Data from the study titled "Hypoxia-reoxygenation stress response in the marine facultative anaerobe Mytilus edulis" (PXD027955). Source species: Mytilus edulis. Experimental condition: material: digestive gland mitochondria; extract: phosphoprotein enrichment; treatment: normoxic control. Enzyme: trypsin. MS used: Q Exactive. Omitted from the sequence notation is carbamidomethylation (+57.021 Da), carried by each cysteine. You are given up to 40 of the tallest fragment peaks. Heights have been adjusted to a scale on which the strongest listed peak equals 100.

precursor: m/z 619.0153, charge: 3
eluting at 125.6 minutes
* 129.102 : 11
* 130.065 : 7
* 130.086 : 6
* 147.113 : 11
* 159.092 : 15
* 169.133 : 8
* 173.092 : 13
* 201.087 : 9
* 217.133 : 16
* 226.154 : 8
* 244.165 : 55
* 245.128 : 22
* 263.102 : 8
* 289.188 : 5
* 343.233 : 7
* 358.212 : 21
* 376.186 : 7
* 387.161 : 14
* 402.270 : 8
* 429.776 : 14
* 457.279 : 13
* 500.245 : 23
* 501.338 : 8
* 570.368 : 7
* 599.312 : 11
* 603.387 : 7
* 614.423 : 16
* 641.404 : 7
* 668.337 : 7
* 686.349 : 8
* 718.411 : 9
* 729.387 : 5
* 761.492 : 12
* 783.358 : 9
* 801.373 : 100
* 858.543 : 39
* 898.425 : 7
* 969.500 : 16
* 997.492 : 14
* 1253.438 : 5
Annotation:
- y1-H2O+, 129.102
- y1-NH3+, 130.086
- y1+, 147.113
- int. PF-CO, 217.133
- int. PF, 245.128
- y3+, 289.188
- int. PFI, 358.212
- b3+, 387.161
- y4+, 402.270
- y8++, 429.776
- int. VPFI, 457.279
- b4+, 500.245
- y5+, 501.338
- int. PFIVI, 570.368
- b5+, 599.312
- y6+, 614.423
- int. PFIVIA, 641.404
- b6-H2O+, 668.337
- b6+, 686.349
- y7+, 761.492
- b7-H2O+, 783.358
- b7+, 801.373
- y8+, 858.543
- b8+, 898.425
- a9+, 969.500
- b9+, 997.492
Assignment: RDDLVSDPVPFIVIAAK
Assignment confidence: 99%
Chemical formula: C85H139N21O25; Monoisotopic mass: 1854.0251 Da; Explained intensity: 72%; Bonds covered: 13 of 16; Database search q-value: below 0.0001; Organism: Mytilus edulis